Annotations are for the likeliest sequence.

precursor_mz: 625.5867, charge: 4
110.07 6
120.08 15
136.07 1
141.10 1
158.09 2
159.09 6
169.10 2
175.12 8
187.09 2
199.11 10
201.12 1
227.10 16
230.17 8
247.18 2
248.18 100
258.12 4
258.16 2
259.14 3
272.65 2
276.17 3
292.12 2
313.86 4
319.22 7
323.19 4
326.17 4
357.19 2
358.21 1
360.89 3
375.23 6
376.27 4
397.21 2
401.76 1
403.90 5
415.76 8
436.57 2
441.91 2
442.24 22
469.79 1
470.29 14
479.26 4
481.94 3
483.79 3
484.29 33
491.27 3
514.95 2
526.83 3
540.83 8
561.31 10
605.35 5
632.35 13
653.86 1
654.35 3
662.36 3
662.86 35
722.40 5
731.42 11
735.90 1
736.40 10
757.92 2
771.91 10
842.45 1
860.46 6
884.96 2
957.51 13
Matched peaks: 175.12 y1, 276.17 y2, 375.23 y3, 561.31 y4, 632.35 y5, 731.42 y6, 860.46 y7, 957.51 y8, 479.26 y8^2, 415.76 b3^2, 484.29 b4^2, 323.19 b4^3, 540.83 b5^2, 360.89 b5^3, 605.35 b6^2, 403.90 b6^3, 662.86 b7^2, 442.24 b7^3, 736.40 b8^2, 491.27 b8^3, 771.91 b9^2, 514.95 b9^3, 884.96 b11^2, 158.09 y1-NH3, 259.14 y2-NH3, 358.21 y3-NH3, 272.65 y4-NH3^2, 842.45 y7-H2O, 653.86 b7-H2O^2, 654.35 b7-NH3^2, 141.10 int AP-CO, 169.10 int AP, 199.11 int PE-CO, 201.12 int VT, 227.10 int PE, 258.12 int AW, 326.17 int PEV, 357.19 int VAW, 397.21 int APEV, 110.07 Imm-H, 120.08 Imm-F, 159.09 Imm-W, 230.17 tag ion
Call: [TMT6plex]-EK[TMT6plex]NHIEDFAPEVAWVTR (firm, 99%)
Modified residues: a TMT 6/10/11-plex tag on the N-terminus and a TMT 6/10/11-plex tag on K2 | Calculated monoisotopic mass: 2498.3324 Da | Source protein: Bifunctional glutamate/proline--tRNA ligase (Eprs1, Q8CGC7) | Position in protein: 1090-1106 | Order taken from the database: E1-N3

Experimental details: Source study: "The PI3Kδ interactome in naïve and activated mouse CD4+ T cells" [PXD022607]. Sample species: Mus musculus. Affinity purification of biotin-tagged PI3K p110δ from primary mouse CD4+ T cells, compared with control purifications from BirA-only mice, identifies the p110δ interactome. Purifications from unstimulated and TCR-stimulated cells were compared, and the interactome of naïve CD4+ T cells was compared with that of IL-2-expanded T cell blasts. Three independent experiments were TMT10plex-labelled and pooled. The sample: material: CD4+ T cell blasts; extract: streptavidin affinity purification; mixed: p110δ-AviTag vs control pull-down, unstimulated vs TCR-stimulated. Protease: trypsin. Fragmentation was carried out by HCD, with Q Exactive Plus as the instrument.